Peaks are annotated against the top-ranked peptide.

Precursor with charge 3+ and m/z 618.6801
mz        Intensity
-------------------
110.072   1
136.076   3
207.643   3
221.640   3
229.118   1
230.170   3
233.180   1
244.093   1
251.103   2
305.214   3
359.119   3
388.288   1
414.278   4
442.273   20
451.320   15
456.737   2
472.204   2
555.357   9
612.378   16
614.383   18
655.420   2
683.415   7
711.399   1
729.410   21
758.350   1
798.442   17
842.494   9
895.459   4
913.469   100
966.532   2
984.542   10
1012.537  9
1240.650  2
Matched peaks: 451.320 -> y1 | 614.383 -> y2 | 729.410 -> y3 | 842.494 -> y4 | 442.273 -> b1 | 221.640 -> b1++ | 555.357 -> b2 | 612.378 -> b3 | 683.415 -> b4 | 798.442 -> b5 | 913.469 -> b6 | 1012.537 -> b7 | 1240.650 -> b9 | 711.399 -> y3-H2O | 895.459 -> b6-H2O | 414.278 -> a1 | 655.420 -> a4 | 984.542 -> a7 | 229.118 -> ID internal | 244.093 -> GAD internal | 359.119 -> GADD internal | 110.072 -> immonium H | 136.076 -> immonium Y | 305.214 -> intact tag
Likeliest peptide: [TMTpro]-HLGADDVIDYK[TMTpro]
Match probability: 0.99
Modified residues: a TMTpro tag on the N-terminus and a TMTpro tag on K11
Elemental formula: C71[13C]14H134N16[15N]4O25
Explained intensity: 94%
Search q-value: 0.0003
Protein: NAD(P)H oxidoreductase RTN4IP1, mitochondrial (RTN4IP1, A0A9F2NHS3)
Protein positions: 251-261
Protein's organism: Python bivittatus
Observed mass: 1853.018 Da

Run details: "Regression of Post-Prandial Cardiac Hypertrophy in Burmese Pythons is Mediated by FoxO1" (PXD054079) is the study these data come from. Source species: Python bivittatus. Recorded for this sample: material: heart ventricle tissue; mixed: pooled feeding timepoints (TMT multiplex). Proteins were subjected to digestion with trypsin. The instrument in this experiment was Q Exactive HF-X. Charge deconvolution was applied to those fragments whose charge was readable.